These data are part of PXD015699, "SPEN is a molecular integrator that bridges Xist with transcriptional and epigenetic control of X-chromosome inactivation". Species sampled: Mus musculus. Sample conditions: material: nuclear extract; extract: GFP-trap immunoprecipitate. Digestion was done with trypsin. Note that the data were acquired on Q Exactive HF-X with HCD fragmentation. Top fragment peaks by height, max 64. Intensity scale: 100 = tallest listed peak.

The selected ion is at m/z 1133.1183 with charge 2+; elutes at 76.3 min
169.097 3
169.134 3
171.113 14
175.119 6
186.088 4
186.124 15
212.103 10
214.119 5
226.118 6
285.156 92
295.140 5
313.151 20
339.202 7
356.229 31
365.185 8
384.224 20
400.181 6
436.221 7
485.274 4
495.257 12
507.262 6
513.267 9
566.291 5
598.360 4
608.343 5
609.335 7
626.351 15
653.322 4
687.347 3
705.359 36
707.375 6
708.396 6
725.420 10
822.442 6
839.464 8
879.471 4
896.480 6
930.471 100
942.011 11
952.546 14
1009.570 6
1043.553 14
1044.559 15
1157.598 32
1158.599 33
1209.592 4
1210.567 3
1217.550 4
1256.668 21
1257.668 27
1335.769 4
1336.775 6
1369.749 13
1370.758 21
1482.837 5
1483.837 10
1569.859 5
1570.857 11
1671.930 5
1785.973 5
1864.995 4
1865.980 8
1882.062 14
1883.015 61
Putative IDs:
- VANVPNTSLLVNIPQPTAASMK (secure)
PTMs: none
Formula: C99H169N27O31S
Matched intensity: 74%
Bond coverage: 14 of 21
Source protein: Transcriptional repressor p66 alpha (Gatad2a, Q8CHY6)
Residues: 289-310
Measured neutral mass: 2264.222 Da
Residues whose order the peaks leave open: V1-A2, P5-T7, P14-Q15, P16-T17, S20-K22
Fragment ions: 365.185 (y3), 436.221 (y4), 507.262 (y5), 705.359 (y7), 930.471 (y9), 1043.553 (y10), 1157.598 (y11), 1256.668 (y12), 1369.749 (y13), 1482.837 (y14), 1569.859 (y15), 171.113 (b2), 285.156 (b3), 384.224 (b4), 896.480 (b9), 1009.570 (b10), 1335.769 (b13), 687.347 (y7-H2O), 1864.995 (y18-NH3), 356.229 (a4), 186.088 (internal AN), 186.124 (internal NV-CO), 212.103 (internal PN), 214.119 (internal NV), 226.118 (internal PQ), 295.140 (internal PNT-H2O), 313.151 (internal PNT), 339.202 (internal IPQ), 400.181 (internal PNTS), 495.257 (internal PQPTA), 513.267 (internal PNTSL), 566.291 (internal PQPTAA), 626.351 (internal PNTSLL), 1044.559 (y10 M+1), 1158.599 (y11 M+1), 1257.668 (y12 M+1), 1370.758 (y13 M+1)